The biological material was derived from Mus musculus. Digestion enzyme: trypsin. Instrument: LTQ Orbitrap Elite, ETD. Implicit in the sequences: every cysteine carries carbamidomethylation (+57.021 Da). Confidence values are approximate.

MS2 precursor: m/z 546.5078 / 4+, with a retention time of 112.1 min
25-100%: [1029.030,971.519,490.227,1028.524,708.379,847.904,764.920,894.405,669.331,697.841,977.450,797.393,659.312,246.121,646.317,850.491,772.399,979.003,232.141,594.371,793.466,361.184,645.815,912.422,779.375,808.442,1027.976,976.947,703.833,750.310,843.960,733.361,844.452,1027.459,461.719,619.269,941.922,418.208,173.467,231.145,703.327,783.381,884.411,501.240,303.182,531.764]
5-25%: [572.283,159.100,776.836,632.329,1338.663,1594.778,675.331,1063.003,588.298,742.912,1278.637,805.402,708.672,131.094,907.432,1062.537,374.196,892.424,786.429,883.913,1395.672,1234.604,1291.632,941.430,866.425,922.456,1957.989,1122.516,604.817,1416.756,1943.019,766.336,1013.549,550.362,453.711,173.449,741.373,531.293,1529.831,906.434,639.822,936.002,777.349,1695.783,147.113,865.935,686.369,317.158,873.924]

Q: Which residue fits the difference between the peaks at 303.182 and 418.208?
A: The observed gap, 115.026, agrees with the residue mass of aspartate (D), 115.027.

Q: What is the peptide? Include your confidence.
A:
#1 WVDLTM[Oxidation]DDIRRMEEETK (99%)

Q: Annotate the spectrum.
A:
490.227	z4
847.904	c13²⁺
894.405	c7
977.450	c15²⁺ iso1
646.317	z10²⁺ iso1
232.141	z2
361.184	z3
645.815	z10²⁺
912.422	c14²⁺
779.375	c6
976.947	c15²⁺
703.833	z11²⁺ iso1
750.310	z6
1027.459	c16²⁺
619.269	z5
418.208	c3
703.327	z11²⁺
783.381	c12²⁺
884.411	z14²⁺ iso1
303.182	c2
531.764	z8²⁺
588.298	z9²⁺
131.094	z1
883.913	z14²⁺
1291.632	z10+H
941.430	z15²⁺
1122.516	c9
453.711	z7²⁺
531.293	c4
147.113	y1